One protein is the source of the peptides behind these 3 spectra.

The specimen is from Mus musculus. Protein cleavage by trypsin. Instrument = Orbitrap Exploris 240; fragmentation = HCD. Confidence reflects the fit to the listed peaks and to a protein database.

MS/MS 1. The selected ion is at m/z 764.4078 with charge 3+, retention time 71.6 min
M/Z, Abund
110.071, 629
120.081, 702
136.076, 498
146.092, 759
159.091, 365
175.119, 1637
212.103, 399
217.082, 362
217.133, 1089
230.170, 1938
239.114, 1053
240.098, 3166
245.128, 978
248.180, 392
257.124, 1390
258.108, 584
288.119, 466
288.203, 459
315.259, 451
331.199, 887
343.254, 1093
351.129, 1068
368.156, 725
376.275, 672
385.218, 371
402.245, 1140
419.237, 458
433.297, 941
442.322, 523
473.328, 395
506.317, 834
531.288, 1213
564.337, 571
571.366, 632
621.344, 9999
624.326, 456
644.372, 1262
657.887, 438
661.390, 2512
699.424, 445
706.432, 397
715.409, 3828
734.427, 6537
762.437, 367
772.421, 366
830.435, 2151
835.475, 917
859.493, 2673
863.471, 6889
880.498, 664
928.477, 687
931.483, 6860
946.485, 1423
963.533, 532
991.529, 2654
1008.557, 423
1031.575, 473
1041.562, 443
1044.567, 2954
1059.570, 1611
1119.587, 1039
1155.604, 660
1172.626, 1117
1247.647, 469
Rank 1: (+229.16)-LYDIEQQQITDALENIR (prob. 0.99)
Identified fragments: 621.344 [b3] | 863.471 [b5] | 931.483 [y8] | 734.427 [b4] | 715.409 [y6] | 240.098 [internal-EQ-18] | 1044.567 [y9] | 991.529 [b6] | 830.435 [y7] | 230.170 [whole tag] | 175.119 [y1] | 257.124 [internal-QQ] | 644.372 [y5] | 531.288 [y4] | 402.245 [y3] | 1172.626 [y10] | 343.254 [b1] | 1119.587 [b7] | 835.475 [a5] | 506.317 [b2] | 1155.604 [y10-17] | 258.108 [internal-EQ] | 963.533 [a6] | 136.076 [imm Y] | 1247.647 [b8] | 288.119 [internal-TDA] | 288.203 [y2] | 315.259 [a1] | 706.432 [a4] | 385.218 [y3-17] | 217.082 [internal-TD]

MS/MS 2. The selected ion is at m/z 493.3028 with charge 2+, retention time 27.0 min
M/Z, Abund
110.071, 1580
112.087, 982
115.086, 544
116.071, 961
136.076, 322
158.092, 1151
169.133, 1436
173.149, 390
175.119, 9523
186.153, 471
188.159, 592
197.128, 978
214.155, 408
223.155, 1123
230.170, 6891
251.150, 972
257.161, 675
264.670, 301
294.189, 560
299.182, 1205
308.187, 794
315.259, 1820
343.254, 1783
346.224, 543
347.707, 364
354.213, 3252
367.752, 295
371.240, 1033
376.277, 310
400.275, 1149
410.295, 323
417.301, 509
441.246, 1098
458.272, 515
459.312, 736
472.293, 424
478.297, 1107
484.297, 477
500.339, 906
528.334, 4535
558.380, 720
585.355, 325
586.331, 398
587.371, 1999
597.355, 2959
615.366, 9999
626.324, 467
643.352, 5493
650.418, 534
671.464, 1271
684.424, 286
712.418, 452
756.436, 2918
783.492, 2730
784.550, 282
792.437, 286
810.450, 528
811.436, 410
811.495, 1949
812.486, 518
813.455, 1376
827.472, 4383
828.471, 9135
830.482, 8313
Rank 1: (+229.16)-IGQSPVR (prob. 0.99)
Identified fragments: 615.366 [b4] | 175.119 [y1] | 230.170 [whole tag] | 643.352 [y6] | 528.334 [b3] | 354.213 [y3-17] | 597.355 [b4-18] | 587.371 [a4] | 315.259 [a1] | 343.254 [b1] | 169.133 [internal-PV-28] | 158.092 [y1-17] | 400.275 [b2] | 441.246 [y4-17] | 371.240 [y3] | 112.087 [imm R-17] | 197.128 [internal-PV] | 500.339 [a3] | 257.161 [y2-17] | 458.272 [y4] | 484.297 [prec-18^2] | 626.324 [y6-17] | 712.418 [b5] | 586.331 [y5] | 684.424 [a5]

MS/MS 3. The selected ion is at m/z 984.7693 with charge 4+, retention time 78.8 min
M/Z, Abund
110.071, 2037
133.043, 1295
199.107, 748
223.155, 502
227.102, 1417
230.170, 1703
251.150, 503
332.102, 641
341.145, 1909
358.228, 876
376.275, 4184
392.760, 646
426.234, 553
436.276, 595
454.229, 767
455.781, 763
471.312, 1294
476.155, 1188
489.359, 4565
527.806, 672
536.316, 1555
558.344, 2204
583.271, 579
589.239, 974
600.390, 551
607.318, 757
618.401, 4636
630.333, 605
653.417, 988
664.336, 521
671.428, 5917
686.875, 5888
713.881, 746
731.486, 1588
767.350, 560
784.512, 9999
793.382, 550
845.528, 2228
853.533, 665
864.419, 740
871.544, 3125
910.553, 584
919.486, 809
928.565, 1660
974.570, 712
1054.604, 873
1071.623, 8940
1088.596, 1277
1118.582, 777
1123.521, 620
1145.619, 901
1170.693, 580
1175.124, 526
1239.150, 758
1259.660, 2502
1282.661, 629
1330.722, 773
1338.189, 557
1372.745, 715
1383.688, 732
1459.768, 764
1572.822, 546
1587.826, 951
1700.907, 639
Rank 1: (+229.16)-QLSLISGC(+57.02)GNLAEAVEGAVHIQEC(+57.02)VPENLELK(+229.16) (prob. 0.99)
Identified fragments: 784.512 [b5] | 1071.623 [y7] | 671.428 [b4] | 618.401 [y3] | 489.359 [y2] | 376.275 [y1] | 871.544 [b6] | 1259.660 [b10] | 845.528 [y5] | 558.344 [b3] | 110.071 [imm H] | 341.145 [internal-PEN] | 230.170 [whole tag] | 928.565 [b7] | 731.486 [y4] | 536.316 [y7^2] | 227.102 [internal-PE] | 133.043 [imm C(cam)] | 471.312 [b2] | 1088.596 [b8] | 653.417 [b4-18] | 1587.826 [y11] | 1145.619 [b9] | 358.228 [b1] | 1054.604 [y7-17] | 919.486 [y13^2] | 1118.582 [b20^2] | 1330.722 [y9] | 454.229 [internal-PENL] | 1459.768 [y10] | 1239.150 [b22^2] | 199.107 [internal-PE-28] | 1383.688 [b24^2] | 1372.745 [b11] | 974.570 [y6] | 527.806 [y7-17^2] | 853.533 [b6-18] | 332.102 [internal-C(+57.02)GN] | 1700.907 [y12] | 1282.661 [y21^2] | 910.553 [b7-18] | 1170.693 [y8] | 583.271 [internal-PENLE] | 600.390 [y3-18] | 1572.822 [b13] | 1175.124 [b21^2] | 251.150 [internal-HI] | 223.155 [internal-HI-28]

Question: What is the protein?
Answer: Lambda-crystallin homolog (Cryl1, Q99KP3).

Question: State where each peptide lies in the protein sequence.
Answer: LYDIEQQQITDALENIR (34-50), QLSLISGCGNLAEAVEGAVHIQECVPENLELK (71-102), IGQSPVR (179-185).

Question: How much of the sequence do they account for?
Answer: They cover 56 of 319 residues (18%).